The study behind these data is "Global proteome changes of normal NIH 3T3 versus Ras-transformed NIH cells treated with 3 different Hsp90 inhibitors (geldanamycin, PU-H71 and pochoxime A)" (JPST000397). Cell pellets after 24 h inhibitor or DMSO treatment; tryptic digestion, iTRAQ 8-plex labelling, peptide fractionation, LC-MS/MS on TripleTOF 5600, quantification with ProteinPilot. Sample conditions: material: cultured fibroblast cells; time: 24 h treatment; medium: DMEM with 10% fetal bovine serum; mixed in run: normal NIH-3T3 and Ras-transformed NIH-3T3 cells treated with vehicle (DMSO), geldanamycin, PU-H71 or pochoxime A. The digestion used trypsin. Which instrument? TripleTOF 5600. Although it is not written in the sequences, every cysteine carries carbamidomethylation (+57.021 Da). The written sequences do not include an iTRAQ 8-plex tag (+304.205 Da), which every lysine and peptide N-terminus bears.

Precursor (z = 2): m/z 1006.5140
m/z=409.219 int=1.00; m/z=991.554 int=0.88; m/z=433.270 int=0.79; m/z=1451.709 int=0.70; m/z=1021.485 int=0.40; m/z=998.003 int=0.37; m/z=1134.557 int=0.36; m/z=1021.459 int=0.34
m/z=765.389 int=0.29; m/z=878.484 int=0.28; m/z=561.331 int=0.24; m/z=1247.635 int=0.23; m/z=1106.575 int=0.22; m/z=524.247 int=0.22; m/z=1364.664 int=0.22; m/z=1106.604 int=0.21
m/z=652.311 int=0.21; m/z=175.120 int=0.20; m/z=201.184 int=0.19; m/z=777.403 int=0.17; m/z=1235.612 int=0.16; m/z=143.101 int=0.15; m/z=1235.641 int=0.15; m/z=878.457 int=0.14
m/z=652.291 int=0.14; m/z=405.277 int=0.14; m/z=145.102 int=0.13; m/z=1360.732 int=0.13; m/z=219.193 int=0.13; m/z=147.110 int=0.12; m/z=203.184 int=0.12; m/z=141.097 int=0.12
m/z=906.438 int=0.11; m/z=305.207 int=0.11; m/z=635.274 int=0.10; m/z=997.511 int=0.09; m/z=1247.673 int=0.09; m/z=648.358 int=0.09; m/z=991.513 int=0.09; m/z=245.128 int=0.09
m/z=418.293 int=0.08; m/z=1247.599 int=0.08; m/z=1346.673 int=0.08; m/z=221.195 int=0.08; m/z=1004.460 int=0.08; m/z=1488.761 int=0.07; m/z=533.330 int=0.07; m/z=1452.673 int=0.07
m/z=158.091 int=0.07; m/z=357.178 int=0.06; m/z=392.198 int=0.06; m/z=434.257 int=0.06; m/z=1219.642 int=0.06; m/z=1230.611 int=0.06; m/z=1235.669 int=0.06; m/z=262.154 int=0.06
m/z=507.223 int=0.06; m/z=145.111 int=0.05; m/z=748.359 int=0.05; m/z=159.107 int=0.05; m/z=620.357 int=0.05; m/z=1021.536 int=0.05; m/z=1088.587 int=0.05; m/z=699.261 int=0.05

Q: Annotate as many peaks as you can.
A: 175.120 -> y1+ +R | 262.154 -> y2+ +S | 409.219 -> y3+ +F | 524.247 -> y4+ +D | 652.311 -> y5+ +Q | 765.389 -> y6+ +L | 878.484 -> y7+ +L | 991.554 -> y8+ +L | 1106.575 -> y9+ +D | 1235.641 -> y10+ +E | 1364.664 -> y11+ +E | 1451.709 -> y12+ +S | 433.270 -> b1+ +Q | 561.331 -> b2+ +Q | 648.358 -> b3+ +S | 777.403 -> b4+ +E | 906.438 -> b5+ +E | 1021.485 -> b6+ +D | 1134.557 -> b7+ +L | 1247.635 -> b8+ +L | 1360.732 -> b9+ +L | 1488.761 -> b10+ +Q | 158.091 -> y1-NH3+ | 245.128 -> y2-NH3+ | 392.198 -> y3-NH3+ | 507.223 -> y4-NH3+ | 635.274 -> y5-NH3+ | 748.359 -> y6-NH3+ | 1088.587 -> y9-H2O+ | 1346.673 -> y11-H2O+ | 1004.460 -> b6-NH3+ | 1230.611 -> b8-NH3+ | 405.277 -> a1+ | 533.330 -> a2+ | 620.357 -> a3+ | 878.457 -> a5+ | 1219.642 -> a8+ | 997.511 -> p-H2O++ | 998.003 -> p-NH3++ | 357.178 -> int. LQD

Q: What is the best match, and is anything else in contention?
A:
- QQSEEDLLLQDFSR: 99%

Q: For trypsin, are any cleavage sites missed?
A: Zero missed sites.

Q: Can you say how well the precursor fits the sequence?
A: The mass error is -1.5 ppm, as the calculated m/z is 1006.5155.

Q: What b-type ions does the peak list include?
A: b1, b2, b3, b4, b5, b6, b7, b8, b9 and b10.